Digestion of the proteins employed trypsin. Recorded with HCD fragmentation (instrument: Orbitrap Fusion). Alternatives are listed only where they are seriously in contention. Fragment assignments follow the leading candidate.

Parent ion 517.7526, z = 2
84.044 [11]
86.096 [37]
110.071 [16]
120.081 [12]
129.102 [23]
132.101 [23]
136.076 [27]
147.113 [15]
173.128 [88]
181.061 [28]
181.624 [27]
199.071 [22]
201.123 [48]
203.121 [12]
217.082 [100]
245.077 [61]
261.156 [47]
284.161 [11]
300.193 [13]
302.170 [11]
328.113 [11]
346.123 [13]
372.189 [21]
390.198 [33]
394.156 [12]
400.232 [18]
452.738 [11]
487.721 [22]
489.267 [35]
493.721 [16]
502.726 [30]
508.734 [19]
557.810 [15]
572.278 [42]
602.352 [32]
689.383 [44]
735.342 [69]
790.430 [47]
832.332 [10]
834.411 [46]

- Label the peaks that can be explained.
  immonium E-H2O 84.044, immonium L/I 86.096, y1-H2O 129.102, y1 147.113, int(SL-CO) 173.128, int(SL) 201.123, a2 217.082, b2 245.077, y2 261.156, int(TSL-H2O) 284.161, int(SLV) 300.193, int(TSL) 302.170, b3-H2O 328.113, b3 346.123, y3-H2O 372.189, y3 390.198, y4 489.267, y5 602.352, y6 689.383, y7 790.430

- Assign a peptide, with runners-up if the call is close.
  DETSLVENK
Certainty: 0.99

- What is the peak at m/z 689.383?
  Identity of m/z 689.383: y6 - the last 6 residues (SLVENK), charge 1+.

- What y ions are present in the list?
  y1, y2, y3, y4, y5, y6 and y7.

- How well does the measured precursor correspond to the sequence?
  That is an error of -2.0 ppm, since the calculated m/z is 517.7537.